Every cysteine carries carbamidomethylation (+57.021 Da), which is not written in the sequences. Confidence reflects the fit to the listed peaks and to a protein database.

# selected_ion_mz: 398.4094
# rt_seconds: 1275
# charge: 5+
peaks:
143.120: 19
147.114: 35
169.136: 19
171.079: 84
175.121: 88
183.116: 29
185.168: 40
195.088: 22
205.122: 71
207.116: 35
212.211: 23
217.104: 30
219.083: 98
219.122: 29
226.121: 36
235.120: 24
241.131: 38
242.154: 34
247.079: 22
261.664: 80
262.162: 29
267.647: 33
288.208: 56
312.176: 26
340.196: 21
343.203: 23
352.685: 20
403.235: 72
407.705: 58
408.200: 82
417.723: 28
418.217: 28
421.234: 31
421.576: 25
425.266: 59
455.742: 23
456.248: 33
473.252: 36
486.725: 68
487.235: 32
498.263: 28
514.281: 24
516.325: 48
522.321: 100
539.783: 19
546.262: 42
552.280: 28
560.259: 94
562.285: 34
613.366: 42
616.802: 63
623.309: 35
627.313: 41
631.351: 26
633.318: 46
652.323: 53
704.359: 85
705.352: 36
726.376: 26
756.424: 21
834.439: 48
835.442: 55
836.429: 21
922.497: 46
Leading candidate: HGEHERPEFIAYPHLR
Match probability: 99%
Intensity explained: 26%
Bonds covered: 9 of 15
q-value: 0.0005
Source protein: Cytochrome c oxidase subunit 6A1, mitochondrial (COX6A1, P12074)
Species: Homo sapiens
Specificity: one end was not made by the enzyme
Residues whose order the peaks leave open: H1-G2, E3-E8
What each peak is: 175.12 is y1 +R, 288.21 is y2 +L, 425.27 is y3 +H, 522.32 is y4 +P, 261.66 is y4(2+), 756.42 is y6 +AY, 195.09 is b2 +HG, 486.73 is b8(2+), 560.26 is b9(2+) +F, 616.80 is b10(2+) +I, 652.32 is b11(2+) +A

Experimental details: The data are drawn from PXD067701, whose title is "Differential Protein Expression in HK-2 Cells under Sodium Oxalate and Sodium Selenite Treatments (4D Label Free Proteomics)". Species of origin: Homo sapiens. Conditions of this sample: strain: HK-2; material: cells. Digestion enzyme: trypsin. For these measurements the instrument was Q Exactive and fragmentation was done by HCD.